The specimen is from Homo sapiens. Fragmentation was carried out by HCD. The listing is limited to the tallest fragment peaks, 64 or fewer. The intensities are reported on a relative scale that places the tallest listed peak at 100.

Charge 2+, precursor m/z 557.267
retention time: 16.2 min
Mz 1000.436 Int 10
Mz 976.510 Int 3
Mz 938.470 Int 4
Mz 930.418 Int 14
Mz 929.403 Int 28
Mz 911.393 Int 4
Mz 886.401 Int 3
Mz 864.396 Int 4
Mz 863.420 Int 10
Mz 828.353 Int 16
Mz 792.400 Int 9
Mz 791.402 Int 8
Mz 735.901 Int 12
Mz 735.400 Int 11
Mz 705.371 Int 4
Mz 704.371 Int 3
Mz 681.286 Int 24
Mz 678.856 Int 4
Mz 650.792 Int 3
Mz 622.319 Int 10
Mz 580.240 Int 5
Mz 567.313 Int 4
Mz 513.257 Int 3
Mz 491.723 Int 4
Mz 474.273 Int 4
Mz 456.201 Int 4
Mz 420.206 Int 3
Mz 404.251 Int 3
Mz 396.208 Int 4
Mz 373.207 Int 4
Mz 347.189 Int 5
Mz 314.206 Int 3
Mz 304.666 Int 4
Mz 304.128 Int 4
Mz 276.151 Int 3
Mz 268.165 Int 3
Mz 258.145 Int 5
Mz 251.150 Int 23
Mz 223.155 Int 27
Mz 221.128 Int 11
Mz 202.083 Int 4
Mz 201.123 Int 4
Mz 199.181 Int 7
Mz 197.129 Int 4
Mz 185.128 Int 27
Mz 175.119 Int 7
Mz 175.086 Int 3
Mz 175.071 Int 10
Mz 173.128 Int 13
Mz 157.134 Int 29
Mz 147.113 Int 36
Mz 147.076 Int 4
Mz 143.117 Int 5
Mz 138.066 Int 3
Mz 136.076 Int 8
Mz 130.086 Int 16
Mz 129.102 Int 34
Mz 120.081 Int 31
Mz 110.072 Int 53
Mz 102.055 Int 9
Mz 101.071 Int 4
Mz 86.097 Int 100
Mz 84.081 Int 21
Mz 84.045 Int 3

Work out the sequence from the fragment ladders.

A precursor at m/z 557.267 with charge 2+ means a neutral mass of 1112.519 Da.

y ions: C-terminus first, starting mass water plus a proton (19.018):
y1 147.113: +128.095 = K
y2 276.151: +129.038 = E
y4 420.206: +144.055 = a gap that could be G + S
y5 580.240: +160.034 = C(+57.02)
y6 681.286: +101.046 = T
y7 828.353: +147.067 = F
y8 929.403: +101.050 = T
y9 1000.436: +71.033 = A
Intact peptide (MH+) less the final y ion: 113.09 = L/I

Sequence with mass gaps: LATFTC(+57.02)<gap 144.055>EK. Mass does not tell L from I, so L stands for either.

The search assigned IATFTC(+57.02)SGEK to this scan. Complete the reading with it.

SG accounts for the 144.055 gap (calc. 144.053).
Whole peptide: calculated 1112.517 Da, measured 1112.519.

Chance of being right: 99%
Ion assignments: 86.097 (imm(L/I)); 147.113 (y1); 129.102 (y1-H2O); 120.081 (imm(F)); 157.134 (a2); 929.403 (y8); 185.128 (b2); 681.286 (y6); 84.081 (imm(K-NH3)); 130.086 (y1-NH3); 828.353 (y7); 1000.436 (y9); 102.055 (imm(E)); 258.145 (y2-H2O); 580.240 (y5); 491.723 (y9-H2O(2+)); 456.201 (y8-H2O(2+)); 911.393 (y8-H2O); 420.206 (y4); 268.165 (b3-H2O); 276.151 (y2); 84.045 (imm(E-H2O))